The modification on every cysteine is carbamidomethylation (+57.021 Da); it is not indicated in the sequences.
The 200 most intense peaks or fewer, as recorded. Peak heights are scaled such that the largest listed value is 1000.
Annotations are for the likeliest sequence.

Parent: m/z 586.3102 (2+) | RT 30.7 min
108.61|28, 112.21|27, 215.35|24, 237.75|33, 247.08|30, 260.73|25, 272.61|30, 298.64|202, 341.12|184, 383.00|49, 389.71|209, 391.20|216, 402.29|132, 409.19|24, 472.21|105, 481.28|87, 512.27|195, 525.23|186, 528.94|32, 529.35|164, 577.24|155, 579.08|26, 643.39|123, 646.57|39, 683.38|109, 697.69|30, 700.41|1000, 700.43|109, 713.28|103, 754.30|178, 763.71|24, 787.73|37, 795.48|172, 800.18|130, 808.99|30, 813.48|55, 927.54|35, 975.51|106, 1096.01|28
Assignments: 341.12 b3-H2O, 472.21 b4, 529.35 y4, 643.39 y5, 683.38 y6-NH3, 700.41 y6, 754.30 b7-NH3, 813.48 y7, 927.54 y8
Candidates:
#1 EDNIGNQLLR - 99%
Calculated mass: 1170.5993 Da
Mass error: +5.6 ppm
From protein: NF-kappa-B-repressing factor (NKRF, O15226)
Location: 551-560
Taxon: Homo sapiens
Precursor neutral mass: 1170.606 Da

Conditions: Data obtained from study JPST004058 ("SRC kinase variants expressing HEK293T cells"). Sample source (organism): Homo sapiens. Conditions of this sample: strain: HEK293T; material: cell lysate; extract: TiO2 phosphopeptide enrichment. Digestion of the proteins employed trypsin.